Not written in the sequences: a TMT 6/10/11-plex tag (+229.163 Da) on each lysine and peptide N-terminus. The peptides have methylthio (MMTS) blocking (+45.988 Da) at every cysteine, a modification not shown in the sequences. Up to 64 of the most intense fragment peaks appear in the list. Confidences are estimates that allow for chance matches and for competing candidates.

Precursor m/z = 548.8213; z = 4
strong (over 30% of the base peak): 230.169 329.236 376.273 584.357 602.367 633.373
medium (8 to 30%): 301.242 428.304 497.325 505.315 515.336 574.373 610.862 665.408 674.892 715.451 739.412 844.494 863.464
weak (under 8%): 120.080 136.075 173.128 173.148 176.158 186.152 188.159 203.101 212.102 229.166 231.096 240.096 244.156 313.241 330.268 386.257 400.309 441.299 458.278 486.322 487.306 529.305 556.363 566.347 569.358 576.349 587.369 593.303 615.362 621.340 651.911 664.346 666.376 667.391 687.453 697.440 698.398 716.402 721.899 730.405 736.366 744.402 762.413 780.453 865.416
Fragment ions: y1 +K = 376.273, y2 +E = 505.315, y3 +A = 576.349, y4 +G = 633.373, y5 +E = 762.413, y6 +T = 863.464, y7^2+ +K = 610.862, y8^2+ +Q = 674.892, y9^2+ +E = 739.412, b1 +V = 329.236, b2 +V = 428.304, b3 +S = 515.336, b4 +S = 602.367, b5 +I = 715.451, b6 +E = 844.494, b8^2+ +QK = 665.408, b10^2+ +TE = 780.453, y2-18 = 487.306, y2-18^2+ = 244.156, y4-18 = 615.362, y5-18 = 744.402, y8-17^2+ = 666.376, y9-18^2+ = 730.405, b3-18 = 497.325, b4-18 = 584.357, b5-18 = 697.440, a1 = 301.242, a2 = 400.309, a4 = 574.373, a5 = 687.453, int(TE-28) = 203.101, int(TE) = 231.096, int(QK) = 486.322, int(QKT-18) = 569.358, int(QKT) = 587.369, intact tag = 230.169
Top hit: VVSSIEQKTEGAEK
ID confidence: firm
PTMs: only the fixed ones
Elemental formula: C87[13C]12H169N20[15N]3O31
Calculated mass: 2191.2668 Da
Precursor mass error: -4.9 ppm
Bond coverage: 13 of 13
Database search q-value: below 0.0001
Residues the ladder does not order: none

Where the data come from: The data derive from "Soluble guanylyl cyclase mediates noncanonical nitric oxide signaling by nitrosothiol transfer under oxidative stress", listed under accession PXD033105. Species in the dataset: Mus musculus and Rattus norvegicus. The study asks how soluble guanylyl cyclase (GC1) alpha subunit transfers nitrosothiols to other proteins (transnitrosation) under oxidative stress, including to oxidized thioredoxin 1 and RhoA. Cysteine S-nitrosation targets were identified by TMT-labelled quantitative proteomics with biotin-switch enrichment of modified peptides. Proteins digested with trypsin, TMT 10-plex labelled, pooled, high-pH RP fractionated; biotinylated (formerly S-nitrosated) peptides enriched by avidin affinity; nano-LC C18 on Orbitrap, data-dependent CID MS/MS. Proteolysis: trypsin. The instrument in this experiment was Q Exactive HF.